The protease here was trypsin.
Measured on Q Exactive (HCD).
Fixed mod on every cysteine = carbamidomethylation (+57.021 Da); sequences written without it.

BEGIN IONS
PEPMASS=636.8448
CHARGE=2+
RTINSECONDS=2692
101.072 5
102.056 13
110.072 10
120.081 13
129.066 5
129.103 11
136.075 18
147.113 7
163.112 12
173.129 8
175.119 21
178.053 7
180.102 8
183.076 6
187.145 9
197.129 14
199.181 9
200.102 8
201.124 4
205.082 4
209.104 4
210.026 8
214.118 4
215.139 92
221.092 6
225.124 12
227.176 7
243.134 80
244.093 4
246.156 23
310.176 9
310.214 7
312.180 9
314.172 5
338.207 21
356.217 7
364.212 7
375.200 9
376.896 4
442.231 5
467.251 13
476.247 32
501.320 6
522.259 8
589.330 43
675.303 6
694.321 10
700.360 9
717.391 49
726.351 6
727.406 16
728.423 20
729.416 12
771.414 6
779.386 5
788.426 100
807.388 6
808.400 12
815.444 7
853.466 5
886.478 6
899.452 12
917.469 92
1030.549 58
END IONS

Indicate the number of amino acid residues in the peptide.
11 amino acid residues.

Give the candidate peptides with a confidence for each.
ELLEAQLTEAR
Posterior probability: 0.99

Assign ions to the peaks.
{"imm Q": 101.072, "a1": 102.056, "y1": 175.119, "internal LL-CO": 199.181, "internal AQ": 200.102, "a2": 215.139, "b2-H2O": 225.124, "internal LL": 227.176, "b2": 243.134, "y2": 246.156, "internal LEA": 314.172, "b3-H2O": 338.207, "b3": 356.217, "y3": 375.200, "internal LEAQ": 442.231, "b4-H2O": 467.251, "y4": 476.247, "y5": 589.330, "y6-NH3": 700.360, "y6": 717.391, "y7": 788.426, "y8-H2O": 899.452, "y8": 917.469, "y9": 1030.549}

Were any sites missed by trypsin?
None were missed.

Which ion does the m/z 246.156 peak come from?
Ion y2 is the peak at m/z 246.156: the last 2 residues (AR), charge 1+.

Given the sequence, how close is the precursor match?
That is an error of +2.3 ppm, since the calculated m/z is 636.8433.

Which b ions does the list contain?
b2 and b3.